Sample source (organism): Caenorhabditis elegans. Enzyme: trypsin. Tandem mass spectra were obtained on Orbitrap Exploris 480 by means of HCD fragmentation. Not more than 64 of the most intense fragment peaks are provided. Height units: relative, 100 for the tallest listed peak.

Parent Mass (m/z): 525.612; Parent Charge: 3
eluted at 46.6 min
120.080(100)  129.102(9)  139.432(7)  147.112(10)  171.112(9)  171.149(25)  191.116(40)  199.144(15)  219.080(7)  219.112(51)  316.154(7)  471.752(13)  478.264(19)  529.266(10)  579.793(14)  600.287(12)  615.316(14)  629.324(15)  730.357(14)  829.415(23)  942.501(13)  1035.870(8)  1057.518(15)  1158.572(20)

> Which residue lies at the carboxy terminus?
K, that is, lysine.

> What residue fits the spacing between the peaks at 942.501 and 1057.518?
Observed difference: 115.017. Matching residue: aspartate (D). Residue mass: 115.027.

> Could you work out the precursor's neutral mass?
The m/z less the proton mass (1.00728), all multiplied by 3, is 1573.814 Da.

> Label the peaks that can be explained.
y1 (147.11), y4 (478.26), y5 (615.32), y6 (730.36), y7 (829.42), y8 (942.50), y8²⁺ (471.75), y9 (1057.52), y9²⁺ (529.27), y10 (1158.57), y10²⁺ (579.79), y11²⁺ (629.32), b2 (219.11), y1-H2O (129.10), a2 (191.12), AV internal (171.11), VV-CO internal (171.15), VV internal (199.14), immonium F (120.08)

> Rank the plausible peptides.
FAVVTDLVDHPSFK, 99%

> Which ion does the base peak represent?
The peak at m/z 120.080 is the ion immonium F, which here means the immonium ion of phenylalanine.

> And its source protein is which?
Transcription factor lin-26 (lin-26, Q27355), residues 83 to 96.

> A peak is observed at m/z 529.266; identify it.
At m/z 529.266 the ion is y9²⁺, which denotes the last 9 residues (DLVDHPSFK), charge 2+.